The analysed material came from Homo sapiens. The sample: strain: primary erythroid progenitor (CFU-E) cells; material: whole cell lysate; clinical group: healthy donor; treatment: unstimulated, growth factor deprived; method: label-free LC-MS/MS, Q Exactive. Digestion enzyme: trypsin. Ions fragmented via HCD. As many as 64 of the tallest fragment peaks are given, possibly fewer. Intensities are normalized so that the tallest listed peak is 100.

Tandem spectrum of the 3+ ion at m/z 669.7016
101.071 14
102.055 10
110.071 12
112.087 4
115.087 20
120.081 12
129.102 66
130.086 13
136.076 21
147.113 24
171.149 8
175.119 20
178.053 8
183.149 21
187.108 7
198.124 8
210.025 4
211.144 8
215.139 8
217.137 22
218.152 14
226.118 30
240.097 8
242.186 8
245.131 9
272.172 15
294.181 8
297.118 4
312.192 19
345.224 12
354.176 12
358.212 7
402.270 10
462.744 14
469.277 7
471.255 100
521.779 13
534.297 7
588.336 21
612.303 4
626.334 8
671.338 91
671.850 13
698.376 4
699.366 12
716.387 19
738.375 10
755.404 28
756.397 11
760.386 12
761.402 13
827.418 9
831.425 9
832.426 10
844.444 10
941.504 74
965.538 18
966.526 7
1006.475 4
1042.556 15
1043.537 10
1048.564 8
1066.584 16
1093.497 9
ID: LKEQGQAPITPQQGQ[Deamidated]ALAK (prob. 98%)
Monoisotopic mass: 2006.0797 Da | Bonds covered: 10 of 18 | From protein: Rho-related GTP-binding protein RhoG (RHOG, P84095) | Protein positions: 129-147 | Neutral mass: 2006.083 Da
Peak assignments:
147.113 y1+
218.152 y2+
402.270 y4+
588.336 y6+
716.387 y7+
844.444 y8+
941.504 y9+
471.255 y9++
1042.556 y10+
521.779 y10++
242.186 b2+
755.404 b7+
965.538 b9+
1066.584 b10+
129.102 y1-H2O+
130.086 y1-NH3+
699.366 y7-NH3+
827.418 y8-NH3+
462.744 y9-NH3++
738.375 b7-NH3+
1048.564 b10-H2O+
183.149 PI-CO internal
198.124 PQ-CO internal
211.144 PI internal
215.139 IT internal
226.118 PQ internal
294.181 PIT-H2O internal
312.192 PIT internal
354.176 PQQ internal
101.071 Q immonium
102.055 E immonium